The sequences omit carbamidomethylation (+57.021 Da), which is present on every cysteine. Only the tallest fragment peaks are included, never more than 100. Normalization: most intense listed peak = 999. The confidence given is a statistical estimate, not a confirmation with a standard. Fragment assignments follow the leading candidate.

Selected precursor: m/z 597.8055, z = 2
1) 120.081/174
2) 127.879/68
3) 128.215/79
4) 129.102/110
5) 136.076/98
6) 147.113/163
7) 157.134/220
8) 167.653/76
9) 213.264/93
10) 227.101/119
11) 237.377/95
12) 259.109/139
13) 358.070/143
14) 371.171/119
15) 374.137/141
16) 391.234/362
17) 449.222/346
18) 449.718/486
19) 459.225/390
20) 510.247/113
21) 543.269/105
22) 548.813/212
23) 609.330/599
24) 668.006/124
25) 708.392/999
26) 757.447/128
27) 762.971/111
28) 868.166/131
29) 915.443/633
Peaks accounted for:
imm(F)	120.081
y1-H2O	129.102
imm(Y)	136.076
y1	147.113
b2	259.109
b3	374.137
y4	510.247
y5	609.330
y6	708.392
Hits: {"(-17.03)-QFDIVVEAYK": 0.99}
Mods: cyclisation to pyroglutamate on the N-terminus
Chemical formula: C57H83N11O17
Precursor mass error: -0.3 ppm
Explained intensity: 39%
Cleavages seen: 6 of 9
Taxon: Trichoplusia ni
Stretches of unproven order: Q1-F2, E7-Y9

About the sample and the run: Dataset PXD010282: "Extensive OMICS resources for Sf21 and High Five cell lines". The study covers Spodoptera frugiperda and Trichoplusia ni. Proteins were cut into peptides with trypsin. Fragment m/z values are singly charged equivalents where a charge could be assigned, and as recorded otherwise.